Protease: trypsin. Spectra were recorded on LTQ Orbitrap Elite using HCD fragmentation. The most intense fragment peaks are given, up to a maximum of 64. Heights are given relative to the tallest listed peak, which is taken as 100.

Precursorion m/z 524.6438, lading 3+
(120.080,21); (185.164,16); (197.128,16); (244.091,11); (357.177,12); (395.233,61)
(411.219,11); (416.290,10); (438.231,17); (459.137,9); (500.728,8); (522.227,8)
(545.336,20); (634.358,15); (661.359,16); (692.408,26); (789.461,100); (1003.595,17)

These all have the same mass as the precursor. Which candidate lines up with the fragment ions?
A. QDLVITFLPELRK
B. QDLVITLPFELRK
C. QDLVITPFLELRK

It is B, QDLVITLPFELRK. Matched b and y ions by option: 5 for A, 8 for B and 5 for C.

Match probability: 99%
Ion assignments:
- 120.080: imm(F)
- 244.091: b2
- 357.177: b3
- 395.233: y6²⁺
- 416.290: y3
- 438.231: b4-H2O
- 545.336: y4
- 692.408: y5
- 789.461: y6
- 1003.595: y8